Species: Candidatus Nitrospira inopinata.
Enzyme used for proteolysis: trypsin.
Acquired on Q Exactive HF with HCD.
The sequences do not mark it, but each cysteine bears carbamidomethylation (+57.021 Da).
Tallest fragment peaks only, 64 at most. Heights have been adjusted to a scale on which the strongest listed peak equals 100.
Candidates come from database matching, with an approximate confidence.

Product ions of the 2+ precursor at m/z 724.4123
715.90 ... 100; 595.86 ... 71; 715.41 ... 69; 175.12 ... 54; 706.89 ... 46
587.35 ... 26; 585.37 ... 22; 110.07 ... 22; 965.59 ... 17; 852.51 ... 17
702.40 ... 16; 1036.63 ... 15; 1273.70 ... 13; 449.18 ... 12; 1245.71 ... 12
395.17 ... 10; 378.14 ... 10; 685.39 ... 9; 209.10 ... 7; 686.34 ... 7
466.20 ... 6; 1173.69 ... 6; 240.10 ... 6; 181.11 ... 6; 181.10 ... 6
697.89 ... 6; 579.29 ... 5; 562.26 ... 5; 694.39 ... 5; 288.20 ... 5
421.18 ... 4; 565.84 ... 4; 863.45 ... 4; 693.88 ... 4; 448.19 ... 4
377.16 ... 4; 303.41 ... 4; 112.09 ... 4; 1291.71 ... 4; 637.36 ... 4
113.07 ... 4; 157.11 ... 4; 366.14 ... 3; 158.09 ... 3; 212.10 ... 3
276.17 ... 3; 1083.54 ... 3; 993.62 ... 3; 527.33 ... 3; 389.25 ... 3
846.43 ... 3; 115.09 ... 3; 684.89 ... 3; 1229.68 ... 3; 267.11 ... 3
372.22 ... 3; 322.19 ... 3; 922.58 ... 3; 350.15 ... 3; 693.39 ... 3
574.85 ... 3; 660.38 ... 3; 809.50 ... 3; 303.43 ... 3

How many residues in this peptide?
Number of residues: 12.

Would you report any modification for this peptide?
No reportable modification.

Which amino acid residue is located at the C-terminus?
R = arginine.

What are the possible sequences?
QEHAIQRPVTLR (prob. 99%)

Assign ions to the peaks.
110.07 immonium H | 112.09 immonium R-NH3 | 157.11 y1-H2O | 158.09 y1-NH3 | 175.12 y1 | 181.11 internal-HA-CO | 209.10 internal-HA | 240.10 b2-H2O | 267.11 internal-EH | 288.20 y2 | 322.19 internal-HAI | 372.22 y3-NH3 | 377.16 b3-H2O | 378.14 b3-NH3 | 389.25 y3 | 395.17 b3 | 448.19 b4-H2O | 449.18 b4-NH3 | 466.20 b4 | 527.33 y9²⁺ | 562.26 b5-NH3 | 579.29 b5 | 585.37 y5 | 587.35 y10-NH3²⁺ | 595.86 y10²⁺ | 637.36 b11²⁺ | 660.38 y11²⁺ | 715.41 p-H2O²⁺ | 715.90 p-NH3²⁺ | 846.43 b7-NH3 | 852.51 y7-NH3 | 863.45 b7 | 965.59 y8-NH3 | 1036.63 y9-NH3 | 1173.69 y10-NH3 | 1245.71 a11 | 1273.70 b11

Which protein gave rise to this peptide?
Molybdopterin molybdenumtransferase (moeA, A0A0S4KUD7), residues 73 to 84.

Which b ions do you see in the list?
b3, b4, b5, b7 and b11.

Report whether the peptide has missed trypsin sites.
Zero.

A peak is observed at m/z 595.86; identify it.
m/z 595.86 corresponds to y10²⁺, i.e. the last 10 residues (HAIQRPVTLR), charge 2+.